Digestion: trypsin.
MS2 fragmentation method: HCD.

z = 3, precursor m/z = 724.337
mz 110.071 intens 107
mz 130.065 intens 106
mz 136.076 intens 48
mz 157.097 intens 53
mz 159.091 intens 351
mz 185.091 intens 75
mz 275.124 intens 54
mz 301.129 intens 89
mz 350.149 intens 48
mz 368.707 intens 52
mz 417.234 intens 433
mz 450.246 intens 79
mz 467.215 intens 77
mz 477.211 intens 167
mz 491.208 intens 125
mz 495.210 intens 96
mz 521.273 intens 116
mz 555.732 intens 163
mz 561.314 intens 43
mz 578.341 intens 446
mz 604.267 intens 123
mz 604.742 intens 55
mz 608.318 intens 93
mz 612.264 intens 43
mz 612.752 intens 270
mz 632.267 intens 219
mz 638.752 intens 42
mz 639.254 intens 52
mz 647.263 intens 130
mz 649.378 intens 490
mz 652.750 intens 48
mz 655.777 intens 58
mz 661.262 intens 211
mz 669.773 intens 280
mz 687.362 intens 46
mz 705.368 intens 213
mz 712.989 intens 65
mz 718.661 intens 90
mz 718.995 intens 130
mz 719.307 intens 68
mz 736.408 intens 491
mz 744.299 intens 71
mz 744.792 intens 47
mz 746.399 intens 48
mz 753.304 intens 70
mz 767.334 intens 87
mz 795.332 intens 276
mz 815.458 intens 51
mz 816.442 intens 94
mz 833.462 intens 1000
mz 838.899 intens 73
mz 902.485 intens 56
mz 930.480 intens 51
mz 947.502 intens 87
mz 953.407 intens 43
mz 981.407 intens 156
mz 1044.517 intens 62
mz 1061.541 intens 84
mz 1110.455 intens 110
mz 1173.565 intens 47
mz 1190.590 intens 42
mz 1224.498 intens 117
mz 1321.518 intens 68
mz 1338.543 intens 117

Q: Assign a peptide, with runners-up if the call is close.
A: GNWHHYWENNPSAGAFRK
Match confidence: 99%

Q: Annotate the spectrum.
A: 110.071 = imm. H, 136.076 = imm. Y, 157.097 = int. PS-CO, 159.091 = imm. W, 185.091 = int. PS, 275.124 = int. HH, 301.129 = int. NW, 350.149 = int. YW, 368.707 = y7^2+, 417.234 = y8^2+, 467.215 = a4, 491.208 = b7^2+, 495.210 = b4, 555.732 = b8^2+, 561.314 = y5-NH3, 578.341 = y5, 612.752 = b9^2+, 632.267 = b5, 649.378 = y6, 661.262 = b10-NH3^2+, 669.773 = b10^2+, 718.661 = prec-NH3^3+, 718.995 = prec-NH3^3+ 13C, 736.408 = y7, 753.304 = b12-NH3^2+, 767.334 = a6, 795.332 = b6, 815.458 = y8-H2O, 816.442 = y8-NH3, 833.462 = y8, 838.899 = y14^2+, 930.480 = y9-NH3, 947.502 = y9, 981.407 = b7, 1044.517 = y10-NH3, 1061.541 = y10, 1110.455 = b8, 1173.565 = y11-NH3, 1190.590 = y11, 1224.498 = b9, 1321.518 = b10-NH3, 1338.543 = b10

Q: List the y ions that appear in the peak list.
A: y5, y6, y7, y8, y9, y10, y11 and y14.

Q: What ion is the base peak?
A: That's y8 at m/z 833.462, in other words the last 8 residues (PSAGAFRK), charge 1+.

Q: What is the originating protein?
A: CMP-N-acetylneuraminate-beta-galactosamide-alpha-2,3-sialyltransferase 1 (ST3GAL1, Q11201), residues 295 to 312.